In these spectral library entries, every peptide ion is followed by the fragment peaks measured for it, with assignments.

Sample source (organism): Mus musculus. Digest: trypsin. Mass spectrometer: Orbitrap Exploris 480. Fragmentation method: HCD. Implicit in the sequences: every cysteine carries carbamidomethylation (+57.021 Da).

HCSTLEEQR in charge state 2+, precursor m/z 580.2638
peak_mz=110.071; abundance=100; id=imm H
peak_mz=129.065; abundance=4
peak_mz=129.102; abundance=25
peak_mz=130.086; abundance=9
peak_mz=138.065; abundance=3
peak_mz=147.112; abundance=14
peak_mz=155.093; abundance=15
peak_mz=156.076; abundance=4
peak_mz=166.061; abundance=11
peak_mz=167.081; abundance=3
peak_mz=171.075; abundance=4
peak_mz=175.119; abundance=21; id=y1
peak_mz=195.076; abundance=8
peak_mz=213.087; abundance=7
peak_mz=217.080; abundance=6
peak_mz=223.154; abundance=6
peak_mz=225.096; abundance=4
peak_mz=227.799; abundance=4
peak_mz=234.122; abundance=6
peak_mz=241.081; abundance=10
peak_mz=251.150; abundance=14
peak_mz=266.159; abundance=4
peak_mz=267.107; abundance=4
peak_mz=270.099; abundance=5; id=a2
peak_mz=281.068; abundance=4
peak_mz=284.170; abundance=6
peak_mz=286.149; abundance=4; id=y2-NH3
peak_mz=298.096; abundance=19; id=b2
peak_mz=303.175; abundance=10; id=y2
peak_mz=304.161; abundance=10
peak_mz=342.125; abundance=4
peak_mz=380.190; abundance=5
peak_mz=385.071; abundance=5
peak_mz=444.199; abundance=4
peak_mz=490.719; abundance=8
peak_mz=491.236; abundance=14
peak_mz=515.234; abundance=5
peak_mz=523.233; abundance=8
peak_mz=534.230; abundance=5
peak_mz=562.255; abundance=4
peak_mz=571.247; abundance=5
peak_mz=571.770; abundance=4
peak_mz=584.752; abundance=5
peak_mz=586.269; abundance=6
peak_mz=633.278; abundance=4
peak_mz=642.277; abundance=7
peak_mz=642.766; abundance=3
peak_mz=690.773; abundance=4
peak_mz=691.270; abundance=4
peak_mz=697.283; abundance=5
peak_mz=699.788; abundance=8
peak_mz=715.337; abundance=9
peak_mz=746.382; abundance=8
peak_mz=775.399; abundance=7; id=y6
peak_mz=779.344; abundance=4
peak_mz=826.351; abundance=7
peak_mz=843.375; abundance=6
peak_mz=844.401; abundance=13
peak_mz=845.391; abundance=6; id=y7-NH3
peak_mz=862.427; abundance=35; id=y7
peak_mz=908.406; abundance=6
peak_mz=980.414; abundance=4
peak_mz=1022.457; abundance=34; id=y8
peak_mz=1032.468; abundance=4
Match probability: 99%

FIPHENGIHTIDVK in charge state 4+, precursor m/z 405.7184
peak_mz=110.071; abundance=31; id=imm H
peak_mz=120.081; abundance=100; id=imm F
peak_mz=129.102; abundance=33; id=y1-H2O
peak_mz=130.086; abundance=14; id=y1-NH3
peak_mz=136.075; abundance=8
peak_mz=147.113; abundance=27; id=y1
peak_mz=155.082; abundance=4
peak_mz=166.061; abundance=8
peak_mz=175.119; abundance=5
peak_mz=207.124; abundance=5; id=PH-CO internal
peak_mz=226.155; abundance=4
peak_mz=227.807; abundance=3
peak_mz=228.170; abundance=3; id=y2-H2O
peak_mz=233.164; abundance=28; id=a2
peak_mz=235.119; abundance=15; id=PH internal
peak_mz=239.114; abundance=4; id=HT internal
peak_mz=244.165; abundance=8
peak_mz=246.181; abundance=28; id=y2
peak_mz=262.119; abundance=3
peak_mz=267.109; abundance=4; id=HE internal
peak_mz=276.170; abundance=4
peak_mz=300.696; abundance=3
peak_mz=301.186; abundance=8
peak_mz=330.167; abundance=4; id=TID internal
peak_mz=344.662; abundance=3
peak_mz=361.206; abundance=3; id=y3
peak_mz=375.239; abundance=5
peak_mz=382.246; abundance=2
peak_mz=387.182; abundance=6
peak_mz=388.221; abundance=11
peak_mz=393.187; abundance=6
peak_mz=395.186; abundance=4
peak_mz=410.240; abundance=7
peak_mz=421.221; abundance=2
peak_mz=435.273; abundance=3
peak_mz=443.713; abundance=4
peak_mz=449.215; abundance=3
peak_mz=453.907; abundance=2; id=y12(3+)
peak_mz=454.238; abundance=3; id=y12(3+) M+1
peak_mz=459.255; abundance=14
peak_mz=467.225; abundance=6; id=HTID internal
peak_mz=500.237; abundance=7
peak_mz=509.235; abundance=15
peak_mz=512.292; abundance=3
peak_mz=523.262; abundance=2; id=b9(2+)
peak_mz=529.313; abundance=11
peak_mz=535.229; abundance=4; id=PHENG internal
peak_mz=548.761; abundance=6
peak_mz=549.325; abundance=6
peak_mz=550.316; abundance=2
peak_mz=551.257; abundance=6
peak_mz=557.770; abundance=8
peak_mz=570.288; abundance=8
peak_mz=575.335; abundance=5; id=y5
peak_mz=588.297; abundance=21
peak_mz=620.314; abundance=3
peak_mz=628.379; abundance=4
peak_mz=631.828; abundance=4; id=y11(2+)
peak_mz=648.307; abundance=7; id=PHENGI internal
peak_mz=663.355; abundance=9
peak_mz=712.397; abundance=3; id=y6
peak_mz=862.407; abundance=4
peak_mz=880.420; abundance=4
peak_mz=1017.476; abundance=3
Match probability: 99%

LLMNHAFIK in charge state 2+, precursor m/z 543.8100
peak_mz=110.071; abundance=62; id=imm H
peak_mz=120.081; abundance=42; id=imm F
peak_mz=127.086; abundance=16
peak_mz=129.102; abundance=65; id=y1-H2O
peak_mz=130.086; abundance=54; id=y1-NH3
peak_mz=136.076; abundance=83
peak_mz=146.063; abundance=15
peak_mz=147.113; abundance=72; id=y1
peak_mz=155.081; abundance=18
peak_mz=156.076; abundance=22
peak_mz=157.097; abundance=24
peak_mz=167.081; abundance=14
peak_mz=169.133; abundance=17
peak_mz=175.119; abundance=34
peak_mz=185.092; abundance=18
peak_mz=191.084; abundance=15
peak_mz=199.180; abundance=100; id=a2
peak_mz=201.123; abundance=17
peak_mz=216.098; abundance=11
peak_mz=226.119; abundance=21
peak_mz=227.175; abundance=35; id=b2
peak_mz=244.165; abundance=12
peak_mz=249.159; abundance=26
peak_mz=252.108; abundance=11
peak_mz=260.196; abundance=19; id=y2
peak_mz=300.626; abundance=10
peak_mz=323.142; abundance=11
peak_mz=347.228; abundance=14
peak_mz=383.151; abundance=19; id=MNH internal
peak_mz=407.263; abundance=12; id=y3
peak_mz=430.725; abundance=15; id=y7(2+)
peak_mz=443.254; abundance=9
peak_mz=454.186; abundance=28; id=MNHA internal
peak_mz=462.260; abundance=18
peak_mz=470.212; abundance=13; id=NHAF internal
peak_mz=478.303; abundance=22; id=y4
peak_mz=487.268; abundance=15; id=y8(2+)
peak_mz=492.279; abundance=11
peak_mz=567.273; abundance=11
peak_mz=575.341; abundance=12
peak_mz=576.346; abundance=13
peak_mz=600.240; abundance=11
peak_mz=601.254; abundance=36
peak_mz=615.362; abundance=20; id=y5
peak_mz=644.410; abundance=42
peak_mz=680.357; abundance=11; id=b6
peak_mz=695.382; abundance=12
peak_mz=714.339; abundance=31
peak_mz=717.407; abundance=10
peak_mz=729.405; abundance=29; id=y6
peak_mz=738.401; abundance=14
peak_mz=739.404; abundance=28
peak_mz=740.396; abundance=10
peak_mz=775.449; abundance=61
peak_mz=809.411; abundance=11; id=b7-H2O
peak_mz=810.409; abundance=12
peak_mz=816.471; abundance=13
peak_mz=827.421; abundance=19; id=b7
peak_mz=850.439; abundance=11
peak_mz=860.443; abundance=59; id=y7
peak_mz=886.481; abundance=16
peak_mz=903.509; abundance=37
peak_mz=954.495; abundance=29
peak_mz=973.524; abundance=13; id=y8
Match probability: 99%